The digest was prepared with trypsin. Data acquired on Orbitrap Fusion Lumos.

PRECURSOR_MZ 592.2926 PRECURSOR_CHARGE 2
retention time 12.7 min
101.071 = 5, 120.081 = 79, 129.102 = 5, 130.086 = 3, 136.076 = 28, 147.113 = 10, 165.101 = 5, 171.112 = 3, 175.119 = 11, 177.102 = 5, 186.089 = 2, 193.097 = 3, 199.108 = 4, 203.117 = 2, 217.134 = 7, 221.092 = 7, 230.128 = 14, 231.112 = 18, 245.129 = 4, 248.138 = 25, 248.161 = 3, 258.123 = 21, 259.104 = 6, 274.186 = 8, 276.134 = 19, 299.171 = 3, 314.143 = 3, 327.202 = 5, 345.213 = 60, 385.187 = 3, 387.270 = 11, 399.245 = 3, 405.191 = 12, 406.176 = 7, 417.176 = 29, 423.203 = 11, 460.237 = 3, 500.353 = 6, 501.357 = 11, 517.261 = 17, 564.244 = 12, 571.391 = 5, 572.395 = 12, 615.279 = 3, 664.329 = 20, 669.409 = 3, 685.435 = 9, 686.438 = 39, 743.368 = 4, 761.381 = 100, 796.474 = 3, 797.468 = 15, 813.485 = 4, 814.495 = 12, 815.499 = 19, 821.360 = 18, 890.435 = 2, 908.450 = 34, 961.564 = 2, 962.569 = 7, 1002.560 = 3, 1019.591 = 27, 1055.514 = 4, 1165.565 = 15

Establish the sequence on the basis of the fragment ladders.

Converting the precursor at m/z 592.2926 (2+) to neutral mass gives 1182.571 Da.

y series, read from the C-terminus, beginning at water plus a proton (19.018):
y1 147.113: +128.095 = K
y2 248.161: +101.048 = T
y3 345.213: +97.052 = P
y4 460.237: +115.024 = D
y5 517.261: +57.024 = G
y6 664.329: +147.068 = F
y7 761.381: +97.052 = P
y8 908.450: +147.069 = F
y9 1055.514: +147.064 = F
Subtract the last y ion from the whole peptide (MH+): 128.06 = Q

b ladder, read from the N-terminal end, beginning with a proton (1.007):
b2 276.134: +275.127 = a gap that may be F + Q, or K + M(+15.99) (this step gives no order)
b3 423.203: +147.069 = F

Peptide: QFFPFGDPTK | calculated mass: 1182.571 Da.

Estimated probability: 99%
Assigned peaks: a1 101.071, imm F 120.081, y1-H2O 129.102, y1-NH3 130.086, y1 147.113, internal PT-CO 171.112, internal PT 199.108, internal FP-CO 217.134, internal FP 245.129, a2 248.138, y2 248.161, b2-H2O 258.123, b2-NH3 259.104, b2 276.134, y3-H2O 327.202, y3 345.213, b3-H2O 405.191, b3-NH3 406.176, internal PFGD 417.176, b3 423.203, y4 460.237, y5 517.261, internal PFGDPT 615.279, y6 664.329, y7-H2O 743.368, y7 761.381, b7-H2O 821.360, y8-H2O 890.435, y8 908.450, y9 1055.514